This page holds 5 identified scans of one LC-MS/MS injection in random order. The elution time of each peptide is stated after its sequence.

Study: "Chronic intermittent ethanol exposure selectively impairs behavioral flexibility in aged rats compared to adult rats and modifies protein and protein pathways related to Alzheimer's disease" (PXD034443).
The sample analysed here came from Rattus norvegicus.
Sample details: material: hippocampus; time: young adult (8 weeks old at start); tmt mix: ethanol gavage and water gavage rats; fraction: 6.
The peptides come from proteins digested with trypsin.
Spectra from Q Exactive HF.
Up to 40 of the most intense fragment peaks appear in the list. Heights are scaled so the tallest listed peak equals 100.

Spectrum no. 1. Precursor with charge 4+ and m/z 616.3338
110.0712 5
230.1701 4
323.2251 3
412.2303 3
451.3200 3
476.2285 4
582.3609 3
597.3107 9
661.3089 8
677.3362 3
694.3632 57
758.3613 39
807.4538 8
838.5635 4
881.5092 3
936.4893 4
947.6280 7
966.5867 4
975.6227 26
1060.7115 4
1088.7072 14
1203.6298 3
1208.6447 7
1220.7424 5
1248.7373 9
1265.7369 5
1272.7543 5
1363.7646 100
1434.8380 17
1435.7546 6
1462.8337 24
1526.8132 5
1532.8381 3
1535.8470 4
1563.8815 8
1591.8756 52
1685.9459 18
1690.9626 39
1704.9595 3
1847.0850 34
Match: [TMTpro]-K[TMTpro]THLC[Carbamidomethyl]DVEIPGQGPM[Oxidation]R [0.99]
Ion assignments: y4 at 476.2285, y6 at 661.3089, y7 at 758.3613, b2 at 838.5635, b3 at 975.6227, b4 at 1088.7072, b5 at 1248.7373, b6 at 1363.7646, b7 at 1462.8337, b8 at 1591.8756, b9 at 1704.9595, y4-CH4SO at 412.2303, y6-CH4SO at 597.3107, y7-CH4SO at 694.3632, y9-CH4SO at 936.4893, a3 at 947.6280, a4 at 1060.7115, a5 at 1220.7424, a7 at 1434.8380, a8 at 1563.8815, immonium H at 110.0712
Recorded at 50.9 min

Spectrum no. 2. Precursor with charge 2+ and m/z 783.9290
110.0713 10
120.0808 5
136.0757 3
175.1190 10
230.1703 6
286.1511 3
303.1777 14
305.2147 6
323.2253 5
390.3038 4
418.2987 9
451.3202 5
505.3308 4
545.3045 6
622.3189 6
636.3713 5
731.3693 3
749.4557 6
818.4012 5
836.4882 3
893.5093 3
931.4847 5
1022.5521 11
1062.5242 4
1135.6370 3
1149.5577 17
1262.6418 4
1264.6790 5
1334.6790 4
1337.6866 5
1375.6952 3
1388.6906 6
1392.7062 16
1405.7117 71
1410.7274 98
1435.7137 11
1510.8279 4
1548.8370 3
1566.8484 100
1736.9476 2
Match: [TMTpro]-LSMLSGELEQR [0.99]
Ion assignments: y1 at 175.1190, y2 at 303.1777, y4 at 545.3045, y6 at 731.3693, y7 at 818.4012, y8 at 931.4847, y9 at 1062.5242, y10 at 1149.5577, b1 at 418.2987, b2 at 505.3308, b3 at 636.3713, b4 at 749.4557, b5 at 836.4882, b6 at 893.5093, b7 at 1022.5521, b8 at 1135.6370, b9 at 1264.6790, y2-NH3 at 286.1511, a1 at 390.3038, prec at 1566.8484, intact tag at 305.2147
Recorded at 83.8 min

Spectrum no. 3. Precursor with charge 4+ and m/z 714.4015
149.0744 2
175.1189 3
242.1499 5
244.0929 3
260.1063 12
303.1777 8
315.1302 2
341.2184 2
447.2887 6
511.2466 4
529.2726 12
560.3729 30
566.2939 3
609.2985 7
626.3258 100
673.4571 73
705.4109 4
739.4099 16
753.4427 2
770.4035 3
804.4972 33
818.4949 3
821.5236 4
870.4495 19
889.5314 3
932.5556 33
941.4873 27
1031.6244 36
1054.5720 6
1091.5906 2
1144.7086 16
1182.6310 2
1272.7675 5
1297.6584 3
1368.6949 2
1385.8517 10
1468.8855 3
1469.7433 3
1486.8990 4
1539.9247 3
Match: [TMTpro]-AALIMQVLQLTADQIAMLPPEQR [0.99]
Ion assignments: y1 at 175.1189, y2 at 303.1777, y4 at 529.2726, y5 at 626.3258, y6 at 739.4099, y7 at 870.4495, y8 at 941.4873, y9 at 1054.5720, y10 at 1182.6310, y11 at 1297.6584, y12 at 1368.6949, y13 at 1469.7433, b2 at 447.2887, b3 at 560.3729, b4 at 673.4571, b5 at 804.4972, b6 at 932.5556, b7 at 1031.6244, b8 at 1144.7086, b9 at 1272.7675, b10 at 1385.8517, b11 at 1486.8990, y5-NH3 at 609.2985, b11-H2O at 1468.8855, b12-H2O at 1539.9247, internal-LQ at 242.1499, internal-DQ at 244.0929, internal-MQ at 260.1063, internal-ADQ at 315.1302, internal-QVL at 341.2184
Recorded at 108.7 min

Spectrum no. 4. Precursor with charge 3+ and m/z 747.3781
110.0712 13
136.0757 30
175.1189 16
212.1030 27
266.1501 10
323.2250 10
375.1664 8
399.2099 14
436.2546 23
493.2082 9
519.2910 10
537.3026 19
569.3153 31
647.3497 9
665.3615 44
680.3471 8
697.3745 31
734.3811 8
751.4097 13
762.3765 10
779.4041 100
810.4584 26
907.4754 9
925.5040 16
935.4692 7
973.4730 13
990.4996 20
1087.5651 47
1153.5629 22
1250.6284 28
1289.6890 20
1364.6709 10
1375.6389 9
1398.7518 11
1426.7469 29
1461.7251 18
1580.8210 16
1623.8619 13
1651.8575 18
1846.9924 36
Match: [TMTpro]-MTQNPNYYNLQGISHR [0.99]
Ion assignments: y1 at 175.1189, y3 at 399.2099, y5 at 569.3153, y6 at 697.3745, y7 at 810.4584, y9 at 1087.5651, y10 at 1250.6284, y11 at 1364.6709, y12 at 1461.7251, b1 at 436.2546, b2 at 537.3026, b3 at 665.3615, b4 at 779.4041, b6 at 990.4996, b7 at 1153.5629, y6-NH3 at 680.3471, y8-NH3 at 907.4754, b2-H2O at 519.2910, b3-H2O at 647.3497, b4-NH3 at 762.3765, b6-NH3 at 973.4730, a4 at 751.4097, internal-NP at 212.1030, internal-PNY at 375.1664, immonium H at 110.0712, immonium Y at 136.0757
Recorded at 59.5 min

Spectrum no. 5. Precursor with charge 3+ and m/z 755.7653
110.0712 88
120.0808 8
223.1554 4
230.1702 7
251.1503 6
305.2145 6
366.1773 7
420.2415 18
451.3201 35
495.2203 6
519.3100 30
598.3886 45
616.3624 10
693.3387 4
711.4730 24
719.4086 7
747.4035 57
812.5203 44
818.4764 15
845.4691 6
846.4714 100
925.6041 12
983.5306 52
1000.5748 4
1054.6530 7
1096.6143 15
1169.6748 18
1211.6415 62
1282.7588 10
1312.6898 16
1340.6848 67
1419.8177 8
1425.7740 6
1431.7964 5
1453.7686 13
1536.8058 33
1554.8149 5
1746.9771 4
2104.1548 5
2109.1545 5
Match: [TMTpro]-DVPMVHLDEITLFK[TMTpro] [0.99]
Ion assignments: y1 at 451.3201, y2 at 598.3886, y3 at 711.4730, y4 at 812.5203, y5 at 925.6041, y6 at 1054.6530, y7 at 1169.6748, y8 at 1282.7588, y9 at 1419.8177, y12 at 1746.9771, b1 at 420.2415, b2 at 519.3100, b3 at 616.3624, b4 at 747.4035, b5 at 846.4714, b6 at 983.5306, b7 at 1096.6143, b8 at 1211.6415, b9 at 1340.6848, b10 at 1453.7686, b11 at 1554.8149, b11-H2O at 1536.8058, a4 at 719.4086, a5 at 818.4764, a9 at 1312.6898, a10 at 1425.7740, internal-HL-CO at 223.1554, internal-HL at 251.1503, internal-HLD at 366.1773, internal-HLDE at 495.2203, internal-PMVHLD at 693.3387, immonium H at 110.0712, immonium F at 120.0808, intact tag at 305.2145
Recorded at 99.4 min